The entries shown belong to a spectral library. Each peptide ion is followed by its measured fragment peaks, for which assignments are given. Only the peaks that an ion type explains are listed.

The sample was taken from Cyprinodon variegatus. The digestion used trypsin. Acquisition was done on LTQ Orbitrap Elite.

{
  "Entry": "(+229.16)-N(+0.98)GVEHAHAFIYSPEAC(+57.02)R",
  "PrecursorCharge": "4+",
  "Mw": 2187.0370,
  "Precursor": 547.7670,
  "peak_mz": [110.071, 120.081, 133.043, 136.076, 175.119, 181.108, 199.107, 209.103, 227.103, 230.170, 232.075, 280.140, 298.140, 318.123, 335.149, 345.197, 389.160, 402.219, 406.187, 473.292, 501.287, 517.219, 535.229, 602.334, 615.255, 630.329, 632.282, 719.314, 739.396, 767.388, 810.431, 820.414, 838.425, 882.377, 947.489, 975.484, 1018.526, 1028.511, 1046.521, 1165.592, 1193.589],
  "height": [52, 18, 5, 57, 15, 7, 8, 13, 11, 10, 5, 4, 5, 14, 4, 17, 5, 4, 28, 3, 6, 5, 33, 3, 5, 28, 75, 17, 8, 72, 9, 3, 88, 7, 95, 100, 15, 3, 85, 32, 36],
  "ann": ["imm. H", "imm. F", "imm. C(cam)", "imm. Y", "y1", "int. HA-CO", "int. PE-CO", "int. HA", "int. PE", "tag ion", "int. AC(+57.02)", "int. AHA", "int. PEA", "y2-NH3", "y2", "b1", "y3-NH3", "b2", "y3", "a3", "b3", "y4-H2O", "y4", "a4", "y5-NH3", "b4", "y5", "y6", "a5", "b5", "a6", "b6-H2O", "b6", "y7", "a7", "b7", "a8", "b8-H2O", "b8", "a9", "b9"]
}
Match confidence: secure, 99%

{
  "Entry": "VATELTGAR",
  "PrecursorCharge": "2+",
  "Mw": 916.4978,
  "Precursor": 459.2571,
  "peak_mz": [102.055, 112.087, 143.118, 145.097, 155.081, 158.092, 171.113, 173.092, 175.119, 197.128, 203.103, 213.087, 215.139, 229.129, 230.113, 231.097, 243.134, 246.156, 254.150, 272.161, 284.124, 286.151, 302.135, 303.178, 383.192, 386.213, 387.199, 404.225, 499.299, 500.282, 517.309, 628.341, 646.352, 729.389, 747.399, 800.424, 818.436],
  "height": [12, 8, 75, 8, 12, 25, 56, 11, 56, 7, 47, 15, 17, 15, 11, 46, 5, 6, 14, 9, 22, 28, 10, 29, 5, 5, 33, 75, 7, 11, 100, 16, 61, 6, 88, 18, 60],
  "ann": ["imm. E", "imm. R-NH3", "a2", "int. AT-CO", "int. AT-H2O", "y1-NH3", "b2", "int. AT", "y1", "int. LT-H2O", "int. TE-CO", "int. TE-H2O", "int. LT", "y2-NH3", "int. TGA", "int. TE", "int. EL", "y2", "b3-H2O", "b3", "int. ATE-H2O", "y3-NH3", "int. ATE", "y3", "b4-H2O", "y4-H2O", "y4-NH3", "y4", "y5-H2O", "y5-NH3", "y5", "y6-H2O", "y6", "y7-H2O", "y7", "y8-H2O", "y8"]
}
Match confidence: secure, 99%

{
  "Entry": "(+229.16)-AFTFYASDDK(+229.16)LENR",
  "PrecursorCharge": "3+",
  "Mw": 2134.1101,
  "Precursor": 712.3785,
  "peak_mz": [112.087, 120.081, 136.076, 175.119, 230.170, 272.135, 273.212, 289.162, 301.207, 418.205, 420.282, 448.276, 521.329, 549.323, 668.397, 678.379, 696.391, 831.455, 859.456, 888.543, 930.489, 1003.563, 1205.629, 1247.569, 1276.657, 1422.686, 1439.721, 1586.797, 1604.828],
  "height": [8, 55, 46, 36, 100, 11, 18, 33, 32, 6, 15, 21, 5, 39, 12, 4, 36, 7, 16, 7, 6, 19, 5, 12, 12, 4, 11, 10, 7],
  "ann": ["imm. R-NH3", "imm. F", "imm. Y", "y1", "tag ion", "y2-NH3", "a1", "y2", "b1", "y3", "a2", "b2", "a3", "b3", "a4", "b4-H2O", "b4", "a5", "b5", "y5", "b6", "y6", "y8", "b9", "y9", "y10-NH3", "y10", "y11", "b10"]
}
Match confidence: secure, 99%